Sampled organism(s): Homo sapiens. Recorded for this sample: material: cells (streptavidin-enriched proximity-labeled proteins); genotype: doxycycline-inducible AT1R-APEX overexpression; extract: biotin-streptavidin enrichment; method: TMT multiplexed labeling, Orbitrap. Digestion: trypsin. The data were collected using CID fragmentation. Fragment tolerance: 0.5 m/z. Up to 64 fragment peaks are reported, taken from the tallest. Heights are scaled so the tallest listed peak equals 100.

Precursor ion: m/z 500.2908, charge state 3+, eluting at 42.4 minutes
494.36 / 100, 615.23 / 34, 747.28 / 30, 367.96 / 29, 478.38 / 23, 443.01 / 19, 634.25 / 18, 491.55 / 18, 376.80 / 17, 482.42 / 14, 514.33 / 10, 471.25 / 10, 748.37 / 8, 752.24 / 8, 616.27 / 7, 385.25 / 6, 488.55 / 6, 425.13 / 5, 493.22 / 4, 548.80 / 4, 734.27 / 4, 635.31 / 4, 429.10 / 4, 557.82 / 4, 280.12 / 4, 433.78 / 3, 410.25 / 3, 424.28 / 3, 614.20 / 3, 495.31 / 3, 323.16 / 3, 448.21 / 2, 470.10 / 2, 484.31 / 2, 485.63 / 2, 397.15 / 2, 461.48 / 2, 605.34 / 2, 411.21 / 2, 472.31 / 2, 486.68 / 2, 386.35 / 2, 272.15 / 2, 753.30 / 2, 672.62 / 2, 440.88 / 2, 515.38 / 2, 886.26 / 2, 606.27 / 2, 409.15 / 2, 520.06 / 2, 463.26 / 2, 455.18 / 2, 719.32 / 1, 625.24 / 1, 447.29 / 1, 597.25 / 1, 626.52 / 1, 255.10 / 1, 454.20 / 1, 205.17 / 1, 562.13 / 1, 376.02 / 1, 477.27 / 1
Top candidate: (tmt)-GLAYLHTELPR - 99%
Calculated monoisotopic mass: 1497.8507 Da | Bonds covered: 7 of 10 | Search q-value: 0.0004 | Protein match: Bone morphogenetic protein receptor type-2 (BMPR2, Q13873) | Residues: 311-321 | Taxon: Homo sapiens | Neutral mass: 1497.851 Da | Residues the ladder does not order: G1-A3, P10-R11
Matched peaks:
494.36 / 100 precursor-18^3, 615.23 / 34 y5, 747.28 / 30 b5, 367.96 / 29 unknown, 478.38 / 23 unknown, 443.01 / 19 b6^2, 634.25 / 18 b4, 491.55 / 18 unknown, 376.80 / 17 y6^2, 482.42 / 14 unknown, 514.33 / 10 y4, 471.25 / 10 b3, 748.37 / 8 b5 13C, 752.24 / 8 y6, 616.27 / 7 unknown, 385.25 / 6 y3, 488.55 / 6 unknown, 425.13 / 5 unknown, 493.22 / 4 b7^2, 548.80 / 4 unknown, 734.27 / 4 unknown, 635.31 / 4 b4 13C, 429.10 / 4 unknown, 557.82 / 4 b8^2, 280.12 / 4 unknown, 433.78 / 3 unknown, 410.25 / 3 unknown, 424.28 / 3 unknown, 614.20 / 3 b9^2, 495.31 / 3 unknown, 323.16 / 3 unknown, 448.21 / 2 unknown, 470.10 / 2 unknown, 484.31 / 2 unknown, 485.63 / 2 unknown, 397.15 / 2 unknown, 461.48 / 2 unknown, 605.34 / 2 unknown, 411.21 / 2 unknown, 472.31 / 2 b3 13C, 486.68 / 2 unknown, 386.35 / 2 y3 13C, 272.15 / 2 y2, 753.30 / 2 y6 13C, 672.62 / 2 unknown, 440.88 / 2 unknown, 515.38 / 2 y4 13C, 886.26 / 2 unknown, 606.27 / 2 unknown, 409.15 / 2 unknown, 520.06 / 2 unknown, 463.26 / 2 unknown, 455.18 / 2 unknown, 719.32 / 1 unknown, 625.24 / 1 unknown, 447.29 / 1 unknown, 597.25 / 1 unknown, 626.52 / 1 unknown, 255.10 / 1 unknown, 454.20 / 1 unknown, 205.17 / 1 unknown, 562.13 / 1 unknown, 376.02 / 1 unknown, 477.27 / 1 unknown